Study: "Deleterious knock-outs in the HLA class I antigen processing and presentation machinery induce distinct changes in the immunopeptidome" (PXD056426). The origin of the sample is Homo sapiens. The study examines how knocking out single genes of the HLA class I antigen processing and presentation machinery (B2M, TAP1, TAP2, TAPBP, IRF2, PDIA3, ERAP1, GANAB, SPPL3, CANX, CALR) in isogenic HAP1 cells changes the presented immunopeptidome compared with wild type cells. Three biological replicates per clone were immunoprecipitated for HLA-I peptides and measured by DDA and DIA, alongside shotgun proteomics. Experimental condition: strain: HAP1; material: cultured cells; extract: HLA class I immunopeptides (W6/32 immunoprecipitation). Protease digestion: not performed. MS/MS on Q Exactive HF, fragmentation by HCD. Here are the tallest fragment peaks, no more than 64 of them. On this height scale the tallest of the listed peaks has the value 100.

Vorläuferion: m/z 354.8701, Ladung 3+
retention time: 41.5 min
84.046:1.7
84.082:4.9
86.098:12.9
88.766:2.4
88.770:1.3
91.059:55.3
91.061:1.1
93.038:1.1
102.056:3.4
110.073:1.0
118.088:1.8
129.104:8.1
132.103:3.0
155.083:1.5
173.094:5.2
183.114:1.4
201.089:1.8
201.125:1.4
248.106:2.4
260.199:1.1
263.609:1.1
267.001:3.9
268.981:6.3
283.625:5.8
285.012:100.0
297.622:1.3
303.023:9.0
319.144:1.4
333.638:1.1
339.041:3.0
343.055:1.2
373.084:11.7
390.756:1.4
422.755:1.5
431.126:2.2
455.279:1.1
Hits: {"AEEVM[Oxidation]KVKL": "fairly high"}
Chemical formula: C46H83N11O15S; Calculated monoisotopic mass: 1061.5791 Da; Error: +8.8 ppm; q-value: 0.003; Source protein: Intraflagellar transport protein 140 homolog (IFT140, Q96RY7); Location: 265-273; Measured neutral mass: 1061.588 Da; Stretches of unproven order: A1-E2, E3-V7
Matched peaks: 86.098 = Imm-L/I, 173.094 = a2, 84.082 = Imm-K-NH3, 102.056 = Imm-E, 132.103 = y1, 201.089 = b2, 84.046 = Imm-E-H2O, 422.755 = y7-H2O^2, 260.199 = y2